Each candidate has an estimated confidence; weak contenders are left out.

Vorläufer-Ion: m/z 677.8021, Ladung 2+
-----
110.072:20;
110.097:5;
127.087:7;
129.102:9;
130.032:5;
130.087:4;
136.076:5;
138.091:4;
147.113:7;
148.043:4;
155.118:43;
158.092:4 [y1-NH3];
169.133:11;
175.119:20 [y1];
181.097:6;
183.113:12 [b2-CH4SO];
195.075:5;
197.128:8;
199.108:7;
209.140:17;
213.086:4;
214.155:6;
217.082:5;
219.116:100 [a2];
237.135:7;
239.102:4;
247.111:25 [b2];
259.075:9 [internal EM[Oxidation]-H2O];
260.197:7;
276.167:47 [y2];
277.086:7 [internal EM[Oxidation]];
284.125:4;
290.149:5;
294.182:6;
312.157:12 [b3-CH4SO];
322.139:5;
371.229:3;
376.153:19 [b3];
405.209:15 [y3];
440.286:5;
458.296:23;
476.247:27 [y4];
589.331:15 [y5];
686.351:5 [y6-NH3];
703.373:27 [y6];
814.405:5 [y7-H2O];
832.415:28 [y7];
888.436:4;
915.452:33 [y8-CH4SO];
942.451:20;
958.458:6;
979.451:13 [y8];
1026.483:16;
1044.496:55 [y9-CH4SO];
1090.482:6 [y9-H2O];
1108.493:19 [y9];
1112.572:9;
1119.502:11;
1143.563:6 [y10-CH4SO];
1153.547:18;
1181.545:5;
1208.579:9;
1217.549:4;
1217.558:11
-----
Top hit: M[Oxidation]VEM[Oxidation]ENLAETR - confident
Modifications: oxidation on M1 and oxidation on M4
Monoisotopic mass: 1353.5905 Da
Precursor mass error: -0.6 ppm
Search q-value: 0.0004
Precursor neutral mass: 1353.590 Da

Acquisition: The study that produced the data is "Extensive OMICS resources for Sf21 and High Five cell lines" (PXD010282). The study's record names Spodoptera frugiperda and Trichoplusia ni. For digestion, trypsin was used. Fragments with a clear isotope pattern were recalculated as singly charged ions.